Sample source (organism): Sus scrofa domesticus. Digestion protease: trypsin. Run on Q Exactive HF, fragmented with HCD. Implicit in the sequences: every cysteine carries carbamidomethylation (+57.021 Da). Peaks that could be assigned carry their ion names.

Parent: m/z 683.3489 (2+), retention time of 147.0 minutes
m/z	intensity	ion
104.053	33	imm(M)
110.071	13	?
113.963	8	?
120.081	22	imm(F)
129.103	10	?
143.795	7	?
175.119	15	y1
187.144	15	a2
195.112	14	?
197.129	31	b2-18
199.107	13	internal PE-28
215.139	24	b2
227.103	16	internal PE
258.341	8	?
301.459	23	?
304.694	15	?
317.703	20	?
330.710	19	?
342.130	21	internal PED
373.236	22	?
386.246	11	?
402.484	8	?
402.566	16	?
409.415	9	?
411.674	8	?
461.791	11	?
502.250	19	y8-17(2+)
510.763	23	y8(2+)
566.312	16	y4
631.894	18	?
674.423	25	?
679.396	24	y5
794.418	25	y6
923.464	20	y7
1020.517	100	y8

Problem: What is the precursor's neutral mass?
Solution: 1364.683 Da, the result of (m/z minus 1.00728) times 2.

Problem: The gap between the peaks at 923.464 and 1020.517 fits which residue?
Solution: Gap 97.053: proline (P), residue mass 97.053.

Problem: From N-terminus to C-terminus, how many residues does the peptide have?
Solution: Its length is 11 residues.

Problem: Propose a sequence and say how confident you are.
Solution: LTMPEDLLMFR
Certainty: very high, 99%

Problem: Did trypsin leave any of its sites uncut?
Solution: It has none.

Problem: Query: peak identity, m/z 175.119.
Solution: It is y1 at m/z 175.119: the last residue (R), charge 1+.

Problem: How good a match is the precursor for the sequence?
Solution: 0.0 ppm, based on a calculated m/z of 683.3489.